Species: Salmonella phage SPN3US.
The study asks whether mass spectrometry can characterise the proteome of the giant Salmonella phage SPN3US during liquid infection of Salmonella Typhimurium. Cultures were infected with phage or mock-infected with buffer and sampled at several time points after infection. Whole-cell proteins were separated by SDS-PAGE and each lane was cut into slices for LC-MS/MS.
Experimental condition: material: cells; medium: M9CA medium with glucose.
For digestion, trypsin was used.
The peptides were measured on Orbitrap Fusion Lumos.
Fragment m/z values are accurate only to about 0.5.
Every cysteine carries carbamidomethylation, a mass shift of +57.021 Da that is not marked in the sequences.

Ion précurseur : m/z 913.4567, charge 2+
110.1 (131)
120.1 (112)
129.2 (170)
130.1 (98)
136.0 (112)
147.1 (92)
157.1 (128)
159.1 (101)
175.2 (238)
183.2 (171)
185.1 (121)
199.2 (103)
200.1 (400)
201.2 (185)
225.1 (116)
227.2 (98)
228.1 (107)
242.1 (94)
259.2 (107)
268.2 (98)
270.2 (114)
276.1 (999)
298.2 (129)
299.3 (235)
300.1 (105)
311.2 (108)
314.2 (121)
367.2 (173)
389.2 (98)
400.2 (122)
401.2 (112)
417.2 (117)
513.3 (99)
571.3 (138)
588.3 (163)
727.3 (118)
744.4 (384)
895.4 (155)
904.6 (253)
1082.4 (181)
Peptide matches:
  RLFIVDAFCGANADTR: 90%
PTMs: only the fixed ones; Chemical formula: C79H124N24O24S; Monoisotopic mass: 1824.8941 Da; Intensity explained: 47%; Backbone bonds with an ion: 5 of 15; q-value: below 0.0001
Identified fragments: {"175.2": "y(1)", "276.1": "y(2)", "1082.4": "y(10)", "270.2": "b(2)", "417.2": "b(3)", "744.4": "b(6)", "157.1": "y(1)-H2O", "259.2": "y(2)-NH3", "400.2": "b(3)-NH3", "513.3": "b(4)-NH3", "727.3": "b(6)-NH3", "242.1": "a(2)", "389.2": "a(3)", "904.6": "p-H2O^2", "120.1": "imm F"}